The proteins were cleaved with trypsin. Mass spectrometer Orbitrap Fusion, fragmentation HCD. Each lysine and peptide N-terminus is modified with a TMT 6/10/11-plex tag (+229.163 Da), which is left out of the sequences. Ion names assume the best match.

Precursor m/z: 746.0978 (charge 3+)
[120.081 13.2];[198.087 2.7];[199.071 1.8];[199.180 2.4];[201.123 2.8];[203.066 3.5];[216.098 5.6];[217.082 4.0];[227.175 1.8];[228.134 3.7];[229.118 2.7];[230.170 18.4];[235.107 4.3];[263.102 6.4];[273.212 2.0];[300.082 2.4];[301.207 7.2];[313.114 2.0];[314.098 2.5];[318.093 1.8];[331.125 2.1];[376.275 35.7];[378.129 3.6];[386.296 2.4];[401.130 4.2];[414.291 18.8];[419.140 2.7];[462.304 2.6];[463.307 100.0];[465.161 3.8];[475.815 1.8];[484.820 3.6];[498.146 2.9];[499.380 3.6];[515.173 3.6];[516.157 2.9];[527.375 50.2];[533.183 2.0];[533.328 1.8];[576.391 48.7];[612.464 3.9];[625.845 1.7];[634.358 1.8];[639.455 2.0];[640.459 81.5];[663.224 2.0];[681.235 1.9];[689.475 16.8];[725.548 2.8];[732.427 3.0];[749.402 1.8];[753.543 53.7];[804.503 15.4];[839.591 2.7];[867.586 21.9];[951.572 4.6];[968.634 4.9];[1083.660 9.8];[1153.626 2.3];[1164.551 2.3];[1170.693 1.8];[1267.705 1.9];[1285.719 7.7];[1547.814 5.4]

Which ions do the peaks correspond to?
376.275 is y1, 463.307 is y2, 576.391 is y3, 689.475 is y4, 804.503 is y5, 951.572 is y6, 1153.626 is y8, 301.207 is b1, 414.291 is b2, 527.375 is b3, 640.459 is b4, 753.543 is b5, 867.586 is b6, 968.634 is b7, 1083.660 is b8, 1170.693 is b9, 1285.719 is b10, 1547.814 is b12, 1267.705 is b10-H2O, 273.212 is a1, 386.296 is a2, 499.380 is a3, 612.464 is a4, 725.548 is a5, 839.591 is a6, 198.087 is internal NT-H2O, 199.071 is internal TD-H2O, 199.180 is internal LL-CO, 201.123 is internal IS, 203.066 is internal DS, 216.098 is internal NT, 217.082 is internal TD, 227.175 is internal LL, 228.134 is internal LN, 229.118 is internal DL, 235.107 is internal DF-CO, 263.102 is internal DF, 300.082 is internal DSD-H2O, 313.114 is internal NTD-H2O, 318.093 is internal DSD, 331.125 is internal NTD, 378.129 is internal DFD, 419.140 is internal TDSD, 465.161 is internal DSDF, 120.081 is imm. F, 230.170 is intact tag

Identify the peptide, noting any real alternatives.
{"ALLLLNTDSDFDLISK": "very strong, 99%"}

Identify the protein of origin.
Lethal (3) 80Fj, isoform A (l(3)80Fj, Q7PLL6), residues 962 to 977.